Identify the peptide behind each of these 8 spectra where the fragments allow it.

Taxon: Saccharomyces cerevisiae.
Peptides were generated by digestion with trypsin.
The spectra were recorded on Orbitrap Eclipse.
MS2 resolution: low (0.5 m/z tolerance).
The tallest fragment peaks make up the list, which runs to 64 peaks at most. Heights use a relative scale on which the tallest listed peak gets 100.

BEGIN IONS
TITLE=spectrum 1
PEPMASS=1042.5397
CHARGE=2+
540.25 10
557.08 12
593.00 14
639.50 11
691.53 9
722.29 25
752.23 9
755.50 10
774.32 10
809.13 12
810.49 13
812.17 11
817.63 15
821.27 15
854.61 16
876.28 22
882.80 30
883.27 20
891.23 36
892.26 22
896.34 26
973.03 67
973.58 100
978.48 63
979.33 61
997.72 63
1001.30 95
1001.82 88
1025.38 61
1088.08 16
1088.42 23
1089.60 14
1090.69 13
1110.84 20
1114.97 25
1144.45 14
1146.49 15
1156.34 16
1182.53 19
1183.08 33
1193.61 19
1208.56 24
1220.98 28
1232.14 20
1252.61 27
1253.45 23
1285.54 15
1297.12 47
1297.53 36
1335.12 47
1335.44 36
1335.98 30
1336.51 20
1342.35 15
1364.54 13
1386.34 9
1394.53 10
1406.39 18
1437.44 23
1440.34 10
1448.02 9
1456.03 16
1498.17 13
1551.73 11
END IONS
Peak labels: 891.23 = y7, 978.48 = y8, 1437.44 = y13, 1193.61 = b12, 1088.42 = b11-H2O, 1089.60 = b11-H2O 13C
Sequence: FSSVIITSGTISPLDMYPR (confidence 0.90)
Monoisotopic mass: 2083.0660 Da | Taxon: Saccharomyces cerevisiae

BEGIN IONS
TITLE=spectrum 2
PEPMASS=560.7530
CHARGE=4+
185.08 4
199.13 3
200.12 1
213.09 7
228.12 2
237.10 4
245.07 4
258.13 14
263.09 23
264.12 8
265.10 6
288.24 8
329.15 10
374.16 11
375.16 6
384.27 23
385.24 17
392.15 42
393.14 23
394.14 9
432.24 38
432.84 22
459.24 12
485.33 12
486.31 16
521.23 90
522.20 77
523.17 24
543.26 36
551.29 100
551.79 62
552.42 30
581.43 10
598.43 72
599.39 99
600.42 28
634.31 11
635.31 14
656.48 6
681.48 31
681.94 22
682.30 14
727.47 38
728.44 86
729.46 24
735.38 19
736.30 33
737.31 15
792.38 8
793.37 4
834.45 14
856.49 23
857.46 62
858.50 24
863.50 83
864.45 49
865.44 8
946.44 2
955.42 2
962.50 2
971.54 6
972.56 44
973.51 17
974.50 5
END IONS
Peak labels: 863.50 = y16++, 245.07 = y2-NH3, 543.26 = b11-H2O++ or y5-NH3, 728.44 = y13++ or b7
Sequence: DGPMNVNGNFGSEPTYLANDK (confidence 0.60)

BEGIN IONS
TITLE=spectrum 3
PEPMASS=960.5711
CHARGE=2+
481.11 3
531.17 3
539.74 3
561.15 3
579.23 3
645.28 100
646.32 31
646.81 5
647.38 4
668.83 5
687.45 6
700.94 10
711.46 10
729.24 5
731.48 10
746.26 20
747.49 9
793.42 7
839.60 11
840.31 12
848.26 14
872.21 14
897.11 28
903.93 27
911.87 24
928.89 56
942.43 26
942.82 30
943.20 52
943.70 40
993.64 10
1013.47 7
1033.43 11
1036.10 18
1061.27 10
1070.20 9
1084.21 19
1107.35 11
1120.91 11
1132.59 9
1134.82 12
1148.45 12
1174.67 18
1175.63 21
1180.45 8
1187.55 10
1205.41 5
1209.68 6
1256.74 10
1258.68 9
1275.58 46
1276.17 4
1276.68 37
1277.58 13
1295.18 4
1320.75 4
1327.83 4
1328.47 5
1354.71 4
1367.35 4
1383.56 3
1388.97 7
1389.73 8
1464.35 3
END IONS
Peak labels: 645.28 = y5, 746.26 = y6, 903.93 = y15++, 1174.67 = b10, 1275.58 = b11, 531.17 = y4-NH3, 729.24 = y6-NH3, 1258.68 = b11-NH3, 1354.71 = b12-H2O, 646.32 = y5 13C
Sequence: LILALLQYFVTPPYLR (confidence 0.90)
Monoisotopic mass: 1919.1284 Da | Taxon: Saccharomyces cerevisiae

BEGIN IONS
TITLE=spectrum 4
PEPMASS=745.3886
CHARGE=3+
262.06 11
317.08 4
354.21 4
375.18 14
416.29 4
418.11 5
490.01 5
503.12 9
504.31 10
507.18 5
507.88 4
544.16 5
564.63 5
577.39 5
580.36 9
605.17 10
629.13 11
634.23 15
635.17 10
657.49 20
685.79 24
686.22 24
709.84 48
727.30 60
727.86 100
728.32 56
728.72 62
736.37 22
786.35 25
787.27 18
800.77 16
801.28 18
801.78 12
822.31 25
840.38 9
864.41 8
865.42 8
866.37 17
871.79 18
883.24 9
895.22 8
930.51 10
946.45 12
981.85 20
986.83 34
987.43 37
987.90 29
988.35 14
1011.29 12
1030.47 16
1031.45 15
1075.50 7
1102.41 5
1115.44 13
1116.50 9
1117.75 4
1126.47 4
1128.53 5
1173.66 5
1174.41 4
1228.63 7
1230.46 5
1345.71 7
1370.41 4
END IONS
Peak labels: 375.18 = y3, 503.12 = y4, 634.23 = y5, 864.41 = y7, 507.18 = b9++, 1126.47 = b10, 629.13 = b11++, 685.79 = b12++, 801.28 = b14++, 866.37 = b15++, 930.51 = b16++, 1030.47 = b18++, 262.06 = y2 or b2, 986.83 = b17++ or y17++
Sequence: M[+15.9949]NPQVSNIIIMLVMMQLSR (confidence 0.80) or MNPQVSNIIIM[+15.9949]LVMMQLSR (confidence 0.05)
Taxon: Saccharomyces cerevisiae

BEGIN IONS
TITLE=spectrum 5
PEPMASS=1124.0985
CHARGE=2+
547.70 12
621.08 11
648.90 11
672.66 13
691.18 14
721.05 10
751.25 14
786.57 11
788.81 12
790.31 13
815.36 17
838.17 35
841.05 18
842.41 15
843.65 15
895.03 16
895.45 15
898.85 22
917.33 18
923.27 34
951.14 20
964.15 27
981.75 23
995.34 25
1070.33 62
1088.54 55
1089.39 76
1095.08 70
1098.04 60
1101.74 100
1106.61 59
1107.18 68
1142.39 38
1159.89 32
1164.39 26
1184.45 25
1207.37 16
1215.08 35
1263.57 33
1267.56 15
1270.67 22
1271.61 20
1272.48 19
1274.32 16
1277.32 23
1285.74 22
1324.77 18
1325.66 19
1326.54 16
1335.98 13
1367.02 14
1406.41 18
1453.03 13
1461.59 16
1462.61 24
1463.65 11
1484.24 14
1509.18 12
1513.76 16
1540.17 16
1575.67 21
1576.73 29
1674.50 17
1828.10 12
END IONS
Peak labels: 786.57 = y8, 917.33 = y9, 1324.77 = y12, 895.03 = y16++, 923.27 = b8, 1070.33 = b9, 1461.59 = b12 or y13, 1325.66 = y12 13C
Sequence: MDLVDVLHFIFMLGALEVGK (confidence 0.90)
Monoisotopic mass: 2246.1843 Da | Taxon: Saccharomyces cerevisiae

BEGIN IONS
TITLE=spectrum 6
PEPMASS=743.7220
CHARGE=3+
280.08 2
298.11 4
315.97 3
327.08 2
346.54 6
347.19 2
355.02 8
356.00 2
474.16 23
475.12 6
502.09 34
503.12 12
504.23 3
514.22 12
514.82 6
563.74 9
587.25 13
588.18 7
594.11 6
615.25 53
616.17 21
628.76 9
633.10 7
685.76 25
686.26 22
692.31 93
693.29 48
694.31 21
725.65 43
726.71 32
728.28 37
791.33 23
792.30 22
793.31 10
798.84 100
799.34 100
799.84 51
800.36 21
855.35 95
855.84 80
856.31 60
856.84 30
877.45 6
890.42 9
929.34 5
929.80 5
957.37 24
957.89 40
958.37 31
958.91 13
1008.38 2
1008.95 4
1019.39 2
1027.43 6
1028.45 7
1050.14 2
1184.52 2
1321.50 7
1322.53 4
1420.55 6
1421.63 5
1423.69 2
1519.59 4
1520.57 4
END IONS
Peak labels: 692.31 = y6, 791.33 = y7, 890.42 = y8, 1027.43 = y9, 514.22 = y9++, 563.74 = y10++, 628.76 = y11++, 685.76 = y12++, 799.34 = y14++, 855.35 = y15++, 929.34 = y16++, 957.89 = y17++, 315.97 = b2, 355.02 = b3-H2O, 615.25 = b5-H2O, 728.28 = b6-H2O, 356.00 = b3-H2O 13C, 616.17 = b5-H2O 13C, 693.29 = y6 13C
Sequence: EWGFIILDEVHVVPAAMFR (confidence 0.99)
Monoisotopic mass: 2228.1452 Da | Taxon: Saccharomyces cerevisiae

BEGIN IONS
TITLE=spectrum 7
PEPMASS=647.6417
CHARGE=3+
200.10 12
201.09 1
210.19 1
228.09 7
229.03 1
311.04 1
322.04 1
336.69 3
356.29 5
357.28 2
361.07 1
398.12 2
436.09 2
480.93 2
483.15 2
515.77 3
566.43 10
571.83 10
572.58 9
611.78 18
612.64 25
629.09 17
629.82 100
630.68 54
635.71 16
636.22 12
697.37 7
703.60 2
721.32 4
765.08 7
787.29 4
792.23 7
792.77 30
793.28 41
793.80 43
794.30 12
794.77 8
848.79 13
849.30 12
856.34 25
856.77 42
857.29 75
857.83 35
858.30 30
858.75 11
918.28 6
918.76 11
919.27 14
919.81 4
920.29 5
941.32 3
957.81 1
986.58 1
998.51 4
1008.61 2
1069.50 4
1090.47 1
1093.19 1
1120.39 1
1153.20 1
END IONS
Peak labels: 793.80 = y12++, 857.29 = y13++, 228.09 = b2, 356.29 = b3, 792.23 = b6, 200.10 = a2, 848.79 = y13-H2O++ or y13-NH3++
Sequence: INKFC[+57.0215]EDNMSRVWNK (confidence 0.90)
Monoisotopic mass: 1939.9033 Da | Taxon: Saccharomyces cerevisiae

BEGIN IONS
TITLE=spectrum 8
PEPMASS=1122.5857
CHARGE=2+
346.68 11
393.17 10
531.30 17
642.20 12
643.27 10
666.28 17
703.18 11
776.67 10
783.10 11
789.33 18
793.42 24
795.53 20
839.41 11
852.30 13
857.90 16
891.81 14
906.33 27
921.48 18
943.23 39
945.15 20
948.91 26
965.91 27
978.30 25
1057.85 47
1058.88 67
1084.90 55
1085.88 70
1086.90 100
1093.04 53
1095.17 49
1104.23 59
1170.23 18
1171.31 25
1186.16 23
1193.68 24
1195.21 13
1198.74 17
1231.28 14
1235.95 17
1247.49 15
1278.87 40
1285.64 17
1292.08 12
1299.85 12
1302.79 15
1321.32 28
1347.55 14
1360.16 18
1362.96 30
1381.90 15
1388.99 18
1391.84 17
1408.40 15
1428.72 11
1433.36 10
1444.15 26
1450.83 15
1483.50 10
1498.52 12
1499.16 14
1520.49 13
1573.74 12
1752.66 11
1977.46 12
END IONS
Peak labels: 531.30 = y4, 1085.88 = y9, 1299.85 = y11, 1428.72 = b12
Sequence: IENTMLENITLRGVENIER (confidence 0.90)
Monoisotopic mass: 2243.1580 Da | Taxon: Saccharomyces cerevisiae